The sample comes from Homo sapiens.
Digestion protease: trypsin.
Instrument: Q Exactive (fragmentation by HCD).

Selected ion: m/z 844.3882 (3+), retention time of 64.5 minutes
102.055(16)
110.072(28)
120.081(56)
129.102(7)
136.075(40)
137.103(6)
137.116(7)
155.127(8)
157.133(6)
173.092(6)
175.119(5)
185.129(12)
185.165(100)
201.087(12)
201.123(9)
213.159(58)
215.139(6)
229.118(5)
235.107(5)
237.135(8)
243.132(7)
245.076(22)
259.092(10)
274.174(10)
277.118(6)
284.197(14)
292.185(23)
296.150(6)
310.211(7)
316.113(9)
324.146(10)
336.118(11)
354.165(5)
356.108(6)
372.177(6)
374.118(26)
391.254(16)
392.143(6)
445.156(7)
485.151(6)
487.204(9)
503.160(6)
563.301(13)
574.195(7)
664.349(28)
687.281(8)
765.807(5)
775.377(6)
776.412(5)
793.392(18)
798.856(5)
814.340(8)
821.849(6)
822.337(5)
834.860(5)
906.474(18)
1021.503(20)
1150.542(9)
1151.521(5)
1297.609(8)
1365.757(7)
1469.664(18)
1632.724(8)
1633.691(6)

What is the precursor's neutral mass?
(m/z − 1.00728) × 3 = 2530.143 Da.

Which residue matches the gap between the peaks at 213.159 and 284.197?
For a gap of 71.038, the match is alanine (A), with residue mass 71.037.

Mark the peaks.
a2 (185.165), b2 (213.159), immonium F (120.081), immonium Y (136.075), y6 (664.349), immonium H (110.072), int(EDE) (374.118), y2 (292.185), int(ED) (245.076), y9 (1021.503), y13 (1469.664), y7 (793.392), y8 (906.474), immonium E (102.055), y3 (391.254), b3 (284.197), y5 (563.301), int(AE) (201.087), int(LA) (185.129), int(YGD) (336.118), y2-H2O (274.174), int(EE) (259.092), int(DL-CO) (201.123), int(AED) (316.113), y10 (1150.542), int(DEEL) (487.204), y11 (1297.609), int(VH) (237.135), y14 (1632.724), y1 (155.127), int(EL) (243.132), y1-H2O (137.116), int(AEDE) (445.156), int(DFE) (392.143), int(AE-CO) (173.092), y7-H2O (775.377), int(FE) (277.118), int(EEL) (372.177), int(EL-CO) (215.139), int(EDEE) (503.160), int(LA-CO) (157.133), int(EDE-H2O) (356.108), int(DL) (229.118), int(EEL-H2O) (354.165)

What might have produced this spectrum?
VLAEDEELYGDFEDLETGDVHK[Label:13C(6)15N(2)]
Match probability: 0.99